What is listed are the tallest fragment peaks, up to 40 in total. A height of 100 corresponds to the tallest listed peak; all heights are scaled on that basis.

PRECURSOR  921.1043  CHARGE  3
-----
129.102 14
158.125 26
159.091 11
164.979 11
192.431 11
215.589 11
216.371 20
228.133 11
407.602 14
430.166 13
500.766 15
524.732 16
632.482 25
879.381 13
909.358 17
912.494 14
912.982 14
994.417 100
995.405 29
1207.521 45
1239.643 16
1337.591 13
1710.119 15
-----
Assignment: LKEVDDVLGGAAAWENVDSTAESC[+57.0215]PK (toss-up, 60%)
Observed mass: 2760.291 Da
Fragment ions: 129.102 is y1-H2O | 159.091 is imm(W) | 228.133 is int. LGG | 430.166 is int. WEN | 879.381 is y8 | 912.494 is b8 | 994.417 is y9 | 1207.521 is y11 | 1239.643 is b13

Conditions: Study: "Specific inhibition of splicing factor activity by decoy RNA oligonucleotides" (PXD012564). Sample from Homo sapiens. Experimental condition: strain: HEK293; material: nuclear extract; extract: biotinylated RNA oligonucleotide pull-down. Proteins were proteolysed with trypsin. Note that the instrument was Q Exactive. Note that fragments of known charge are reported as if singly charged.